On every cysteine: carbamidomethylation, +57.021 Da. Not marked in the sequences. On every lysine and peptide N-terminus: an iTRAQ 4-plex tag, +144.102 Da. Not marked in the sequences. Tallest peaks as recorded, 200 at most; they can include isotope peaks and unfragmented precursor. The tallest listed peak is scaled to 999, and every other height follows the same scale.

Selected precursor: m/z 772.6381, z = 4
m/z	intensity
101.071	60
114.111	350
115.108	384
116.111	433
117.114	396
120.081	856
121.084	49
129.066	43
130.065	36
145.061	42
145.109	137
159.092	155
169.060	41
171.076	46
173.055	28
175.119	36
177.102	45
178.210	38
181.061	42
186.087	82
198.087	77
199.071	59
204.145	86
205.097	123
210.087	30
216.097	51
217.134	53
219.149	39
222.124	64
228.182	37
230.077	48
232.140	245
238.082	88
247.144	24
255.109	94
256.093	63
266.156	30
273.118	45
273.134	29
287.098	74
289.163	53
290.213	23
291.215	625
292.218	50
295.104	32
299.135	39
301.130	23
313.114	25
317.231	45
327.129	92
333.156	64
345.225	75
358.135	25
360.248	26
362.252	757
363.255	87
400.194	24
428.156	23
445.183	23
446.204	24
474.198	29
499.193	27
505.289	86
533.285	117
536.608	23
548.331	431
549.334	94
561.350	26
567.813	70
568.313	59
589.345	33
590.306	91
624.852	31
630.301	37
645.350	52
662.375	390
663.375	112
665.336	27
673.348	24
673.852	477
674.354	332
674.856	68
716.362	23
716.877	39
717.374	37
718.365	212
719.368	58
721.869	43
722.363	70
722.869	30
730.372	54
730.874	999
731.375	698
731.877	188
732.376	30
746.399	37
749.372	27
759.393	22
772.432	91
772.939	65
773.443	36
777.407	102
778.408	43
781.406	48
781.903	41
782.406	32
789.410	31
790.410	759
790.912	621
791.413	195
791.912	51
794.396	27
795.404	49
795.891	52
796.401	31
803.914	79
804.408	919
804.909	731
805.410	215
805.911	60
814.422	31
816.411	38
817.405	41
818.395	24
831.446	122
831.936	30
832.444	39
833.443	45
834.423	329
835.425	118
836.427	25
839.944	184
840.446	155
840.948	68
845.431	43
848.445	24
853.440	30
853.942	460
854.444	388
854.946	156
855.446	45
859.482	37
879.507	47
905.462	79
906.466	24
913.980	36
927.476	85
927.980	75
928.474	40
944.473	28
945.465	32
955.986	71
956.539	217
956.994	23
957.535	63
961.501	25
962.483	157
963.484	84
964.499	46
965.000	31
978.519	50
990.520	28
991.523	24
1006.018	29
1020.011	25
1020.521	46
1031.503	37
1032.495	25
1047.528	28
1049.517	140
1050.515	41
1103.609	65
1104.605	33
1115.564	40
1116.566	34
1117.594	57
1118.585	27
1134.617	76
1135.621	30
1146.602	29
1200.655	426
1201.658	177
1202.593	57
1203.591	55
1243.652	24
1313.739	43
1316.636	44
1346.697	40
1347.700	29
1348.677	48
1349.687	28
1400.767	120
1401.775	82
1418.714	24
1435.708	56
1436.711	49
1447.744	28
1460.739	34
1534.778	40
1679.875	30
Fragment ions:
- y1, 291.215
- y2, 362.252
- y3, 548.331
- y4, 662.375
- y5, 777.407
- y6, 834.423
- y7, 905.462
- y8, 962.483
- y9, 1049.517
- b1, 232.140
- b2, 289.163
- b4, 533.285
- b5, 590.306
- b6, 718.365
- b7, 831.446
- b8, 978.519
- b9, 1134.617
- b9 2+, 567.813
- b11, 1346.697
- b11 2+, 673.852
- b12, 1460.739
- b12 2+, 730.874
- b13 2+, 804.408
- b14 2+, 853.942
- b15 2+, 927.476
- b16 2+, 955.986
- b17 2+, 1020.011
- y2-NH3, 345.225
- y3-NH3 2+, 266.156
- y4-NH3, 645.350
- y9-H2O, 1031.503
- b7-NH3, 814.422
- b9-NH3, 1117.594
- b11-NH3 2+, 665.336
- b12-H2O 2+, 721.869
- b12-NH3 2+, 722.363
- b13-H2O 2+, 795.404
- b13-NH3 2+, 795.891
- b14-NH3 2+, 845.431
- a1, 204.145
- a4, 505.289
- internal GA, 129.066
- internal SG, 145.061
- internal GN[Deamidated], 173.055
- internal FG-CO, 177.102
- internal GQ, 186.087
- internal QS-H2O, 198.087
- internal FG, 205.097
- internal QS, 216.097
- internal FV-CO, 219.149
- internal DN, 230.077
- internal FV, 247.144
- internal GQS-H2O, 255.109
- internal GQS, 273.118
- internal NW-CO, 273.134
- internal GN[Deamidated]N, 287.098
- internal NW, 301.130
- internal PDN, 327.129
- internal FGQ, 333.156
- internal AGN[Deamidated]N, 358.135
- internal PDNF, 474.198
- immonium Q, 101.071
- immonium F, 120.081
- immonium W, 159.092
- intact tag, 145.109
- reporter, 114.111
- reporter, 115.108
- reporter, 116.111
- reporter, 117.114
- immonium F isotope, 121.084
- y1 isotope, 292.218
- y2 isotope, 363.255
- y3 isotope, 549.334
- b9 2+ isotope, 568.313
- y4 isotope, 663.375
- b11 2+ isotope, 674.354
- b11 2+ 2nd isotope, 674.856
- b6 isotope, 719.368
- b12-NH3 2+ isotope, 722.869
- b12 2+ isotope, 731.375
- b12 2+ 2nd isotope, 731.877
- b12 2+ 3rd isotope, 732.376
- y5 isotope, 778.408
- b13 2+ isotope, 804.909
- b13 2+ 2nd isotope, 805.410
- b13 2+ 3rd isotope, 805.911
- b7 isotope, 832.444
- y6 isotope, 835.425
- y6 2nd isotope, 836.427
- b14 2+ isotope, 854.444
- b14 2+ 2nd isotope, 854.946
- b14 2+ 3rd isotope, 855.446
- y7 isotope, 906.466
- b15 2+ isotope, 927.980
- b15 2+ 2nd isotope, 928.474
- y8 isotope, 963.484
- b17 2+ isotope, 1020.521
- y9 isotope, 1050.515
- b9 isotope, 1135.621
- b11 isotope, 1347.700
Sequence: SGPFGQIFRPDNFVFGQSGAGN[Deamidated]NWAK, 98%
Modified residues: deamidation on N22 | Calculated mass: 3086.5242 Da | Share of listed intensity explained: 71% | Bond coverage: 23 of 25 | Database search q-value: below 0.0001 | Precursor neutral mass: 3086.523 Da | Residues the ladder does not order: P3-F4, P10-D11

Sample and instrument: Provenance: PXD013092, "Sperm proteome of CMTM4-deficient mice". Origin (species): Mus musculus. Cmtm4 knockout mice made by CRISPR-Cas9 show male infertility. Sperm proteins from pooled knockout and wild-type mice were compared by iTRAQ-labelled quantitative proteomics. Protease used: trypsin. Tandem mass spectra were obtained on Q Exactive.